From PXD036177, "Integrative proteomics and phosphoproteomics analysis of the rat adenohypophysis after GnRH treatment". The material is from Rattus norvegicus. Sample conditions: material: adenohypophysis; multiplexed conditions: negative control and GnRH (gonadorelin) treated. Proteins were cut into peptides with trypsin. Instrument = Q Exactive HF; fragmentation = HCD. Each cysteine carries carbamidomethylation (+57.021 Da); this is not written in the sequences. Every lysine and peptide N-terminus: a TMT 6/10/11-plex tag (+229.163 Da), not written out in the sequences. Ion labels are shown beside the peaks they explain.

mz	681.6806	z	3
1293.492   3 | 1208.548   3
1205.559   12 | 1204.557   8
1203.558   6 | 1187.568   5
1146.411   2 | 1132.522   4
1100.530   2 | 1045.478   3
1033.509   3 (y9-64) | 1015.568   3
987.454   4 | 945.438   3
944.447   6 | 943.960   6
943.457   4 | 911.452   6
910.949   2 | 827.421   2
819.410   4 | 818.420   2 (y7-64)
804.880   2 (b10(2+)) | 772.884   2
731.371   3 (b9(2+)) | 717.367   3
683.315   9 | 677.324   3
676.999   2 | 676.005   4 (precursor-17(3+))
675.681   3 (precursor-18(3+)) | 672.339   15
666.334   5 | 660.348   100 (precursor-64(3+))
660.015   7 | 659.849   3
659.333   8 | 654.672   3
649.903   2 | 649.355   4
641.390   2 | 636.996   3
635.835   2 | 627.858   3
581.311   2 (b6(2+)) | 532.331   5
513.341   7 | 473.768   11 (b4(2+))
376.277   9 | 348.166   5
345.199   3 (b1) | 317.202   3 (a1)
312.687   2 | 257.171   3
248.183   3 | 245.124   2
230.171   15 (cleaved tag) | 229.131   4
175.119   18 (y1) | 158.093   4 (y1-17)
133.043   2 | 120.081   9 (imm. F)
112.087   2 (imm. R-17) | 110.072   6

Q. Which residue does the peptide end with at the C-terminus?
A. R, arginine.

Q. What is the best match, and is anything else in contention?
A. DEKDSQGENM(ox)FLR
Estimated confidence: 99%

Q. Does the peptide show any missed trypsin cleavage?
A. The peptide has 1, after K3.

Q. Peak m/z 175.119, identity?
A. Ion: y1. m/z: 175.119. Corresponds to the last residue (R), charge 1+.

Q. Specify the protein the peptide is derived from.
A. Nuclear pore complex protein Nup93 (Nup93, Q66HC5), residues 556 to 568.

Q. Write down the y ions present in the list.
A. y1.